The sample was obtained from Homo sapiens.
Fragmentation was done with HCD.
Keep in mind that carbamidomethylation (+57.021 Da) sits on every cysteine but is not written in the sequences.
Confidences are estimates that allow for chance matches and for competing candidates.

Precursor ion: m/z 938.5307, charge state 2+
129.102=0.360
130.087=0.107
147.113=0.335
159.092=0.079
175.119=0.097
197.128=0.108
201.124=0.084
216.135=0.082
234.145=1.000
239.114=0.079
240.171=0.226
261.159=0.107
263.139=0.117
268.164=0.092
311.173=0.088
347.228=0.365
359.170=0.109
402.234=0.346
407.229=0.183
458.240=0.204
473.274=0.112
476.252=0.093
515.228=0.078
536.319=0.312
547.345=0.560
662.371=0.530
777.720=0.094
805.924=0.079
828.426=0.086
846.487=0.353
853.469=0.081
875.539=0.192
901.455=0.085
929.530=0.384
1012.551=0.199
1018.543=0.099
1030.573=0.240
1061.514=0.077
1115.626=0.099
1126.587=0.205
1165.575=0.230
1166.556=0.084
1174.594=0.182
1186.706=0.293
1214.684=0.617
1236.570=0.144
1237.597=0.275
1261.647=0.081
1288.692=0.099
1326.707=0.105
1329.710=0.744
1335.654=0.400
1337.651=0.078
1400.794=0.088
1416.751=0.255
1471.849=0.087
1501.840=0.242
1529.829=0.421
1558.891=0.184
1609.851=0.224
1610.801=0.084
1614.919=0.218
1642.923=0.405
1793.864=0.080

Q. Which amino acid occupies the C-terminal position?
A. Lysine, written K.

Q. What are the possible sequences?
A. {"GLFSAITRPTAVN[Deamidated]SLISK": "99%"}

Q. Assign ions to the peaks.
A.
234.145 → y2
1329.710 → b13
1214.684 → b12
547.345 → y5
662.371 → y6
1529.829 → b15
1642.923 → b16
929.530 → parent-H2O^2
347.228 → y3
129.102 → y1-H2O
846.487 → b8
147.113 → y1
1416.751 → b14
1501.840 → a15
1030.573 → y10
1614.919 → a16
458.240 → b5-H2O
1012.551 → y10-H2O
1558.891 → y15
261.159 → internal-LF
130.087 → y1-NH3
1115.626 → b11
476.252 → b5
1400.794 → y13
1471.849 → y14
201.124 → internal-SL
216.135 → y2-H2O
853.469 → y16^2

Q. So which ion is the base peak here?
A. m/z 234.145 = y2; the last 2 residues (SK), charge 1+.

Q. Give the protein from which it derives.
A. E3 UFM1-protein ligase 1 (UFL1, O94874), residues 192 to 209.

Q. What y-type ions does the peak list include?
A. y1, y2, y3, y5, y6, y10, y13, y14, y15 and y16.

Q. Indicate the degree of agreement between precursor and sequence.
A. Calc. m/z 938.5306, error +0.2 ppm.